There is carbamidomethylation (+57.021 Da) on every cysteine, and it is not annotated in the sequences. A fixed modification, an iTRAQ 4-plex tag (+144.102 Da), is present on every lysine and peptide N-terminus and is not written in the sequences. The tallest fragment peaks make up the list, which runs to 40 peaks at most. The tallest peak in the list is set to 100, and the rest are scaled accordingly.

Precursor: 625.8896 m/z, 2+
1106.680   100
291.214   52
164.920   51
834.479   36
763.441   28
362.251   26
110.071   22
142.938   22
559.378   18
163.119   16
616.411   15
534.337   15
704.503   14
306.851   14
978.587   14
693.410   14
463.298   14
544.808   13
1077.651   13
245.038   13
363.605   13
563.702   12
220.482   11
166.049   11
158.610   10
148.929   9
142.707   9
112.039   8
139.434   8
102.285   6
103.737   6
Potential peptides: {"KAAGTATAK": "very strong, 99%"}
Explained intensity: 31% | Bonds covered: 7 of 8 | From protein: Histone H1.4 (H1-4, P43274) | Protein positions: 140-148 | Organism: Mus musculus | Observed mass: 1249.765 Da | Residues the ladder does not order: G4-T5
Labelled peaks: 291.214 = y1 | 362.251 = y2 | 463.298 = y3 | 534.337 = y4 | 559.378 = b3 | 763.441 = y7 | 834.479 = y8

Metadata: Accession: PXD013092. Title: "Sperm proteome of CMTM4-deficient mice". Organism: Mus musculus. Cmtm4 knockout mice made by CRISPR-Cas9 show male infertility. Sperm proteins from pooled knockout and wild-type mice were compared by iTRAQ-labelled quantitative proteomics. Sample details: material: sperm; itraq mix: Cmtm4 knockout and wild type. Proteins were cut into peptides with trypsin. Tandem mass spectra were obtained on Q Exactive.